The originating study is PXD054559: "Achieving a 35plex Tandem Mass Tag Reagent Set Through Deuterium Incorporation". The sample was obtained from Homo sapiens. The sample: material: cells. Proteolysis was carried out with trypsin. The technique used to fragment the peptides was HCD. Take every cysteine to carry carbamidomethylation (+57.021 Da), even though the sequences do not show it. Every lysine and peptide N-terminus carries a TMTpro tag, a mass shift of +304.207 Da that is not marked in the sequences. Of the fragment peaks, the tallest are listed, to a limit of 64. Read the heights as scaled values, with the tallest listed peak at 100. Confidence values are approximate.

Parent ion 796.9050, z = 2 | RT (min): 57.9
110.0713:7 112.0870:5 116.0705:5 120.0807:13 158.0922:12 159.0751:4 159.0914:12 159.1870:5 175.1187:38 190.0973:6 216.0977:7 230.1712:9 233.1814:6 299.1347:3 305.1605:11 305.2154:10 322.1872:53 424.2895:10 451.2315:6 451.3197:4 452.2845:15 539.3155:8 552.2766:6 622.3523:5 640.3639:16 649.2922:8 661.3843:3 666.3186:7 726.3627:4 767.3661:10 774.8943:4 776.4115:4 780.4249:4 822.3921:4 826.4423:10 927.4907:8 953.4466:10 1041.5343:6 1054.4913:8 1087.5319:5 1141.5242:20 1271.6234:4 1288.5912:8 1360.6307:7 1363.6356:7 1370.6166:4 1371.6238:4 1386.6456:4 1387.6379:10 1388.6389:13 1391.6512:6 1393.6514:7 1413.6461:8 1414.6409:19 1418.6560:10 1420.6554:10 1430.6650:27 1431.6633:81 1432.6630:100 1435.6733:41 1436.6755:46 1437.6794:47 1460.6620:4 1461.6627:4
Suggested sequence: FSTWTNTEFR (confidence 99%)
Chemical formula: C67[13C]7H106N16[15N]2O21
Error: -0.1 ppm
Intensity explained: 36%
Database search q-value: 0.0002
Protein: Epoxide hydrolase 1 (EPHX1, P07099)
Residues the ladder does not order: none
What each peak is:
110.0713 7 ?
112.0870 5 immonium R-NH3
116.0705 5 ?
120.0807 13 immonium F
158.0922 12 y1-NH3
159.0751 4 ?
159.0914 12 immonium W
159.1870 5 ?
175.1187 38 y1
190.0973 6 ?
216.0977 7 ?
230.1712 9 ?
233.1814 6 ?
299.1347 3 ?
305.1605 11 y2-NH3
305.2154 10 intact tag
322.1872 53 y2
424.2895 10 a1
451.2315 6 y3
451.3197 4 ?
452.2845 15 b1
539.3155 8 b2
552.2766 6 y4
622.3523 5 b3-H2O
640.3639 16 b3
649.2922 8 y5-NH3
661.3843 3 ?
666.3186 7 y5
726.3627 4 ?
767.3661 10 y6
774.8943 4 ?
776.4115 4 ?
780.4249 4 ?
822.3921 4 ?
826.4423 10 b4
927.4907 8 b5
953.4466 10 y7
1041.5343 6 b6
1054.4913 8 y8
1087.5319 5 ?
1141.5242 20 y9
1271.6234 4 b8
1288.5912 8 ?
1360.6307 7 ?
1363.6356 7 ?
1370.6166 4 ?
1371.6238 4 ?
1386.6456 4 ?
1387.6379 10 ?
1388.6389 13 ?
1391.6512 6 ?
1393.6514 7 ?
1413.6461 8 ?
1414.6409 19 ?
1418.6560 10 ?
1420.6554 10 ?
1430.6650 27 ?
1431.6633 81 ?
1432.6630 100 ?
1435.6733 41 ?
1436.6755 46 ?
1437.6794 47 ?
1460.6620 4 ?
1461.6627 4 ?